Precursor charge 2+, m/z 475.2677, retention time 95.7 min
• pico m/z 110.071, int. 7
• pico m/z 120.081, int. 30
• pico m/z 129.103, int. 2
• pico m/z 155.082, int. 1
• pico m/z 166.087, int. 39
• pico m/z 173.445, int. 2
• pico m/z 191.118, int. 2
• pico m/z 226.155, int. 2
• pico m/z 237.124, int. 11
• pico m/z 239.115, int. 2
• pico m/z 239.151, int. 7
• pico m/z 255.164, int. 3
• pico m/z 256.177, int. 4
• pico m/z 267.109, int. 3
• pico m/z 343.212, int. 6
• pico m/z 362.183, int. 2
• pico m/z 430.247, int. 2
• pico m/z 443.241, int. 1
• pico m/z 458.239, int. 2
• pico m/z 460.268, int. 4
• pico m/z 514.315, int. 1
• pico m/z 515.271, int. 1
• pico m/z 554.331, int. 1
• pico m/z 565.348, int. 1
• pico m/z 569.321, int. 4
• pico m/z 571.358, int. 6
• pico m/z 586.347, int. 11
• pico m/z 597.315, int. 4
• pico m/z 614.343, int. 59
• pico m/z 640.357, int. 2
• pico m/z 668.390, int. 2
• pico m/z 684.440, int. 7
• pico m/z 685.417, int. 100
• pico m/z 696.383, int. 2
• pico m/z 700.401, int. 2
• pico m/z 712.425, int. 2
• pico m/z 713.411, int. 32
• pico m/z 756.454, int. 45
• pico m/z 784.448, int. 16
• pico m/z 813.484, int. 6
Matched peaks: 166.09 (y1 +F) | 237.12 (y2 +A) | 256.18 (b2 +VR) | 460.27 (b4 +FG) | 614.34 (b6 +PG) | 713.41 (b7 +V) | 784.45 (b8 +A) | 239.15 (b2-NH3) | 443.24 (b4-NH3) | 597.32 (b6-NH3) | 696.38 (b7-NH3) | 586.35 (a6) | 685.42 (a7) | 756.45 (a8) | 155.08 (GP internal) | 120.08 (imm. F)
Rank 1: VRFGPGVAF (almost certain)
Mass error: +2.9 ppm | Bond coverage: 5 of 8 | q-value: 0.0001 | Protein: Keratin, type I cytoskeletal 19 (KRT19, P08727) | Location: 23-31 | Taxon: Homo sapiens | Neutral mass: 948.521 Da | Residues the ladder does not order: V1-R2, F3-G4, P5-G6

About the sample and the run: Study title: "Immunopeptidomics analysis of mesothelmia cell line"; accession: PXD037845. The sample was taken from Homo sapiens. These are peptides measured without any protease digest. Mass spectrometer used: Orbitrap Fusion.